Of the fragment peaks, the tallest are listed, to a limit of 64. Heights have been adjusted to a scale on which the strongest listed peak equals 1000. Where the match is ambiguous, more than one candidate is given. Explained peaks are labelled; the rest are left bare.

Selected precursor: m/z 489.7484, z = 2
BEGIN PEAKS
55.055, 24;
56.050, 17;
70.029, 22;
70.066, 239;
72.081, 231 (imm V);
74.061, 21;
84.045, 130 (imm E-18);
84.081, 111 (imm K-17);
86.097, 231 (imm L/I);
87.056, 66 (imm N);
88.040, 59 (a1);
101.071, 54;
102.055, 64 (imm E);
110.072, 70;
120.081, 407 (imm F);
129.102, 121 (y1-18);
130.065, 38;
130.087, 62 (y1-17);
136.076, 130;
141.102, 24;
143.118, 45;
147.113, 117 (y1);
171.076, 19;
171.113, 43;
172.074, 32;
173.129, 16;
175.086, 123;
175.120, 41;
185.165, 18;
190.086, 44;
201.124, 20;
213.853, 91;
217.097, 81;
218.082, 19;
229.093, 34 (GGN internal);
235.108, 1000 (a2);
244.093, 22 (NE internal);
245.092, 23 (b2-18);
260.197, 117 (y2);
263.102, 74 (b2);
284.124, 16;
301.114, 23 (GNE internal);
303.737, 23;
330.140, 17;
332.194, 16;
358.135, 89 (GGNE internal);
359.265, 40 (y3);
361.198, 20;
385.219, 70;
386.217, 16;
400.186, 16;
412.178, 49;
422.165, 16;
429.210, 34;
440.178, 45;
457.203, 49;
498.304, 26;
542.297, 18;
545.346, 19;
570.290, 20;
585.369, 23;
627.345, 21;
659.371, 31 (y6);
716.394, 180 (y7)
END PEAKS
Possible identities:
1) DFGGNEVLK 99%
PTMs: none
Chemical formula: C43H67N11O15
Monoisotopic mass: 977.4818 Da
Precursor error: +0.4 ppm
Share of listed intensity explained: 65%
Bond coverage: 5 of 8
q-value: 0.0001
Observed mass: 977.482 Da
Order not shown by the fragments: D1-F2, G4-E6

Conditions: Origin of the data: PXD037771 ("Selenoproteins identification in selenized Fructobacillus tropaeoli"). Taxon: Fructobacillus tropaeoli. Experimental condition: strain: CRL 2034; material: cell-free extract; medium: MRSf; time: 24 h growth; extract: size-exclusion chromatography selenium peak fraction, trypsin digest. The proteins underwent trypsin digestion. Mass spectrometer: Q Exactive HF. Fragmentation method: HCD.